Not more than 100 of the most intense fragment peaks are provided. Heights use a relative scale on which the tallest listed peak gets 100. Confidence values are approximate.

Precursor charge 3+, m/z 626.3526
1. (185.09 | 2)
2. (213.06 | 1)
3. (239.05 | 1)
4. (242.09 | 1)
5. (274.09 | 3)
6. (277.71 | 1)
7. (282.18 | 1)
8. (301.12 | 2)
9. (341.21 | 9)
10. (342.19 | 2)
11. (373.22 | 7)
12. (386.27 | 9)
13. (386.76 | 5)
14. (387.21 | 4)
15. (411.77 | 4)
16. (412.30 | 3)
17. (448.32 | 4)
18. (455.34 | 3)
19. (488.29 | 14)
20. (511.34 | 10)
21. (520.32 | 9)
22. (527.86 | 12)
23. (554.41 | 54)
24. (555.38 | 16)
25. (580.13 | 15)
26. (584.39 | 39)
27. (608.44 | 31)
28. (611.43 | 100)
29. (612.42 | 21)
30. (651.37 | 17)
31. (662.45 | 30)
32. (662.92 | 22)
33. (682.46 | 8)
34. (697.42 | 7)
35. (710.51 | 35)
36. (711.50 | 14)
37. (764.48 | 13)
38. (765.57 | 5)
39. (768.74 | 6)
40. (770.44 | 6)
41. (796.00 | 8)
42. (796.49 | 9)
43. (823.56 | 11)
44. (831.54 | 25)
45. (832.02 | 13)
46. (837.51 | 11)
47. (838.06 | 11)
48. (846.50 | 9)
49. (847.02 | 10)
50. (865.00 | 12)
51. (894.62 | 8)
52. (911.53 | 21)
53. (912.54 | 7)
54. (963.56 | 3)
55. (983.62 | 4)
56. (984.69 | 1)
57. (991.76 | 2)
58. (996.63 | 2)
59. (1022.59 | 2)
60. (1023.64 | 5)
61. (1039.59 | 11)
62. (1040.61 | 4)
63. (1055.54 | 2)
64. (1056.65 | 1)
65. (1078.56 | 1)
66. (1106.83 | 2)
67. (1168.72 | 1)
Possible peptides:
1) VGNSRGPILC[Carbamidomethyl]LVGPPGVGK (90%)
Chemical formula: C82H141N25O23S; Error: +0.4 ppm; Explained intensity: 55%; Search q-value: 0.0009; From protein: Lon protease (lon, A0A1E7YVH2); Protein positions: 354-372; Organism: Acidithiobacillus caldus; Measured neutral mass: 1876.036 Da; Residues whose order the peaks leave open: V1-R5, G6-L9, P14-V17, G18-K19
Peak assignments: {"y7": 611.43, "y6": 554.41, "b11++": 584.39, "y8": 710.51, "b13++": 662.45, "y7 13C": 612.42, "b7-NH3": 651.37, "y6 13C": 555.38, "y8 13C": 711.50, "b8-NH3": 764.48, "b10++": 527.86, "y9": 823.56, "b17++": 837.51, "b4-NH3": 341.21, "b9": 894.62, "y14++": 682.46, "b8-NH3 13C": 765.57, "y10": 983.62, "y9++": 412.30, "y10 13C": 984.69}

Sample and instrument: Species: Acidithiobacillus caldus. Experimental condition: material: planktonic cells. The proteins were cleaved with trypsin. Tandem mass spectra were obtained on LTQ Orbitrap Elite. Expect fragment mass errors of up to 0.5 m/z.